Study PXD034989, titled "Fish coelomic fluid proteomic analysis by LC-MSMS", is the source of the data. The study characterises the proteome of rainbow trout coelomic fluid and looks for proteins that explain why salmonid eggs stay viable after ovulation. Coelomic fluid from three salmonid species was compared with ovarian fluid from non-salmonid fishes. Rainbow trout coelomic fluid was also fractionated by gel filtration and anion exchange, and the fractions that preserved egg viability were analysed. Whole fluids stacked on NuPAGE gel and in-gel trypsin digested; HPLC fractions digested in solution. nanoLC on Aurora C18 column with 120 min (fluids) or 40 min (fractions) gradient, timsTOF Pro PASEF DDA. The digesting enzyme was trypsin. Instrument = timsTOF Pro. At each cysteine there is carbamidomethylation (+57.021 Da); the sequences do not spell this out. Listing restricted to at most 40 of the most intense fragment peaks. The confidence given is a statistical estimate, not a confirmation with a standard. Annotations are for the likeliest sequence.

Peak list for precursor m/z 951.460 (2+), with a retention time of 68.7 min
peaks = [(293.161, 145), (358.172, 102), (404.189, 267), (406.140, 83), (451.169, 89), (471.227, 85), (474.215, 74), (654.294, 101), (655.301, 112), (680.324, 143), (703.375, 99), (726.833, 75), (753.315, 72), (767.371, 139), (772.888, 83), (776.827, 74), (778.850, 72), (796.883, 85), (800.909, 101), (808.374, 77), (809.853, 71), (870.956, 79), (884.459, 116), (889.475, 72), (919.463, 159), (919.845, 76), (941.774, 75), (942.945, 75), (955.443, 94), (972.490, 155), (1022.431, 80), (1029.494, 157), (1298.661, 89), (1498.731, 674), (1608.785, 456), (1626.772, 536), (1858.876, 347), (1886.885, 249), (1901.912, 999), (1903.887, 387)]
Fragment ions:
* 654.294 = y5
* 767.371 = y6 +I
* 1029.494 = y8 +VY
* 1498.731 = y13
* 1626.772 = y14 +Q
* 404.189 = b3 +FQQ
* 972.490 = b9
* 703.375 = y6-CH4SO
* 1608.785 = y14-H2O
* 955.443 = b9-NH3
* 942.945 = p-NH3^2
Leading candidate: FQQPDSGLVYITCM[Oxidation]VK (high)
PTMs: oxidation on M14; Bond coverage: 6 of 15; Observed mass: 1900.905 Da; Residues whose order the peaks leave open: F1-Q2, P4-L8, T12-K16